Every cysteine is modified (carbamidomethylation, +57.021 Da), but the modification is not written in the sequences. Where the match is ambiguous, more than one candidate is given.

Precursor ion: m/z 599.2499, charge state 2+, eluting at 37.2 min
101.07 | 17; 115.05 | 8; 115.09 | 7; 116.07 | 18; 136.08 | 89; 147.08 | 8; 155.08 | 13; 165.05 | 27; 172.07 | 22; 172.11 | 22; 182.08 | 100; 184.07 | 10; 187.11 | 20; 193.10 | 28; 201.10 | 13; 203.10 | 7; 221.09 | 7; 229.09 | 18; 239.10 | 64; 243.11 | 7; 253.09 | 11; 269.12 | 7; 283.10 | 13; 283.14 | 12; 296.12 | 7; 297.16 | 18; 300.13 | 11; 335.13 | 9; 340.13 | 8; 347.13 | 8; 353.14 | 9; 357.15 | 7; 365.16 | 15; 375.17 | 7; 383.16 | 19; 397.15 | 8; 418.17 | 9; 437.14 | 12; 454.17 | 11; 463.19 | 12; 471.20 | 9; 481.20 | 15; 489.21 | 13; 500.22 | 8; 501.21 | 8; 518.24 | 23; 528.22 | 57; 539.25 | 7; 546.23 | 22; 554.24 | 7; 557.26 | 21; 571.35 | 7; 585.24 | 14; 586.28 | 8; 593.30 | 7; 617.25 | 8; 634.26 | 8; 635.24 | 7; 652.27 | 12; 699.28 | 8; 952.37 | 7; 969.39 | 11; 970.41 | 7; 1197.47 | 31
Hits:
1. GGGGPGYGNQGGGY - 99%
Modifications: none | Formula: C50H68N16O19 | Theoretical neutral mass: 1196.4847 Da | Precursor error: +0.5 ppm | Intensity explained: 62% | Bond coverage: 10 of 13 | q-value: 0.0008 | Measured neutral mass: 1196.485 Da | Residues the ladder does not order: P5-G6, G8-N9
Explained peaks: 101.07 -> Imm-Q; 115.05 -> b2; 136.08 -> Imm-Y; 155.08 -> int. GP; 172.07 -> b3; 182.08 -> y1; 201.10 -> a4; 221.09 -> y2-H2O; 229.09 -> b4; 239.10 -> y2; 243.11 -> int. NQ; 269.12 -> int. GGGP; 296.12 -> y3; 300.13 -> int. GNQ; 335.13 -> y4-H2O; 353.14 -> y4; 357.15 -> int. GNQG; 365.16 -> b6-H2O; 375.17 -> int. GPGY; 383.16 -> b6; 463.19 -> int. YGNQ; 481.20 -> y5; 489.21 -> int. PGYGN; 518.24 -> a7; 528.22 -> b7-H2O; 546.23 -> b7; 585.24 -> b8-H2O; 635.24 -> y7-NH3; 652.27 -> y7; 699.28 -> b9-H2O; 952.37 -> y10-NH3; 969.39 -> y10

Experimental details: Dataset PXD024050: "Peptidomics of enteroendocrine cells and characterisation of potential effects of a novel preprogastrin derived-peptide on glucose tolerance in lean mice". In terms of species, the sample is from Mus musculus. No digest: the peptides were measured without adding a protease. Instrument of acquisition: Q Exactive.